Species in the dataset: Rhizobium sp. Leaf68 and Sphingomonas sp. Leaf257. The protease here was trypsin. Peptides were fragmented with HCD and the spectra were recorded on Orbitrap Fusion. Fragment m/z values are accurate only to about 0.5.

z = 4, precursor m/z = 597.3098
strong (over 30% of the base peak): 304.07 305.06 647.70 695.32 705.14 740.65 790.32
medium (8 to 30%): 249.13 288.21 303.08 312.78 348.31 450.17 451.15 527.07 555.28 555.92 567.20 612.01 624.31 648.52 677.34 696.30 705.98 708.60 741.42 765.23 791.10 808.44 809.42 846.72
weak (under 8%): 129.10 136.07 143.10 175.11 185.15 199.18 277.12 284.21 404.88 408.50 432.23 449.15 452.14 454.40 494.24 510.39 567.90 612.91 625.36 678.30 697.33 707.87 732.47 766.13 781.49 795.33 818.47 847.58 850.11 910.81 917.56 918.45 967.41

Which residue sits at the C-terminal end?
Arginine, R.

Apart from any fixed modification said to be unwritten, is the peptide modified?
The answer is no.

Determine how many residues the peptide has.
Peptide length = 22 residues.

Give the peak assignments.
175.11: y1
284.21: b5++
288.21: y2
312.78: b6++
348.31: b7++
404.88: b8++
454.40: b9++
527.07: y14+++ or y8++
555.28: y9++
567.20: b5
612.01: y10++
624.31: b6
625.36: b6 M+1
647.70: y11++
677.34: b7-H2O
695.32: b7
705.14: y12++
740.65: y13++
790.32: y14++ or b8-H2O
808.44: b8
846.72: y15++

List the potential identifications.
HTAEQGALVADALGHNVREEIR, 0.99

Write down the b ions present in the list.
b5, b6, b7, b8 and b9.

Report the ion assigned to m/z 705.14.
It is y12++ at m/z 705.14: the last 12 residues (DALGHNVREEIR), charge 2+.

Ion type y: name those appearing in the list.
y1, y2, y9, y10, y11, y12, y13 and y15.

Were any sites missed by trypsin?
The peptide has 1, after R18.